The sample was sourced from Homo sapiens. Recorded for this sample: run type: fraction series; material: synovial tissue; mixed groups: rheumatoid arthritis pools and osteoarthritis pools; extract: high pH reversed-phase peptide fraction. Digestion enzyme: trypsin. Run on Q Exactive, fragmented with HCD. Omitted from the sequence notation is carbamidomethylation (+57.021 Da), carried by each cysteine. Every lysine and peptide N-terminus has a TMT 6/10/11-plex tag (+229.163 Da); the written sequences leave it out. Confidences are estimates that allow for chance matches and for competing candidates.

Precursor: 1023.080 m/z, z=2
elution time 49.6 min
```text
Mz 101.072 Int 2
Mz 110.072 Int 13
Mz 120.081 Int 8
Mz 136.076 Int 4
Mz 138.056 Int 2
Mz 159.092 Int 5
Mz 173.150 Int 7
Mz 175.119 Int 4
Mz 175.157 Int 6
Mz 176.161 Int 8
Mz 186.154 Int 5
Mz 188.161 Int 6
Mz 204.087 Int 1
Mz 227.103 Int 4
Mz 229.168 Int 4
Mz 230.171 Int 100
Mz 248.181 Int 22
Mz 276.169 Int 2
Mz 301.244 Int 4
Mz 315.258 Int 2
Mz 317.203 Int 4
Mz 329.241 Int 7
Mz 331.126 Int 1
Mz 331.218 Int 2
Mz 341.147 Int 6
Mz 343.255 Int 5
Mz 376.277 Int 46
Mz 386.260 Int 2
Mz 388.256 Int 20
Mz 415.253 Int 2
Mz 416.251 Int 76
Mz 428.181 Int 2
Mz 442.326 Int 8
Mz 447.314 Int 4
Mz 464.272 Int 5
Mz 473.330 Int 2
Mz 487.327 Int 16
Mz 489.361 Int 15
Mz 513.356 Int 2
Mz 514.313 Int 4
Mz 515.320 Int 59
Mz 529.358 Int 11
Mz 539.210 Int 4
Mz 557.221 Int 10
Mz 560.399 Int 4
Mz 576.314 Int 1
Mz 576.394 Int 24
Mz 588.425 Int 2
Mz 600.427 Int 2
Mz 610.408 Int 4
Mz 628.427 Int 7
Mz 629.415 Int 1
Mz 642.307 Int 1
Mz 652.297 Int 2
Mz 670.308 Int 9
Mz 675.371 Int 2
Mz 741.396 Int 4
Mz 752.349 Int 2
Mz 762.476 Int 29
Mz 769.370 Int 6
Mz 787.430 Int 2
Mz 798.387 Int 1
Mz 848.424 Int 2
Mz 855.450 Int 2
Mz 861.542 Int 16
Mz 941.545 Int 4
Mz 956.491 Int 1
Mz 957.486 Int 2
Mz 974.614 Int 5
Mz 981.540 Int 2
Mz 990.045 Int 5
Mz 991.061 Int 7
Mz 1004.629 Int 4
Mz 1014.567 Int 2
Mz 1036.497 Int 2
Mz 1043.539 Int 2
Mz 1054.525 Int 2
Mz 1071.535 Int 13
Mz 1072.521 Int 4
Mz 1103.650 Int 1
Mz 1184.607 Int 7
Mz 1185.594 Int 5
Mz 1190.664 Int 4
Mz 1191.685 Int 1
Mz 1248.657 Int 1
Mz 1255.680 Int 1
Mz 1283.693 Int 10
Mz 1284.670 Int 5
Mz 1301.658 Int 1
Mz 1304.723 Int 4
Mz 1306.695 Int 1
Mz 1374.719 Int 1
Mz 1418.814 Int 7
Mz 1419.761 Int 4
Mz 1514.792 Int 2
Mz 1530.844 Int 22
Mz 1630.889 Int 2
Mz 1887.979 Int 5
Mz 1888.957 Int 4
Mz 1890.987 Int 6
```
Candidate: WVPENSEIVWSIK (firm, 99%)
Formula: C91[13C]8H151N19[15N]2O25 | Calculated monoisotopic mass: 2044.1399 Da | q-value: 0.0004 | From protein: AP-1 complex subunit mu-1 (AP1M1, Q9BXS5) | Measured neutral mass: 2044.145 Da | Order taken from the database: P3-N5, S6-E7
Explained peaks: 230.171 is intact tag; 416.251 is b(1); 515.320 is b(2); 376.277 is y(1); 762.476 is y(4); 576.394 is y(3); 1530.844 is y(11); 388.256 is a(1); 861.542 is y(5); 487.327 is a(2); 489.361 is y(2); 1071.535 is b(7); 1283.693 is b(9); 557.221 is int PENSE; 670.308 is int PENSEI; 341.147 is int PEN; 159.092 is W immonium; 227.103 is int PE; 1014.567 is precursor-17^2; 855.450 is b(5); 1043.539 is a(7); 428.181 is int PENS; 331.126 is int ENS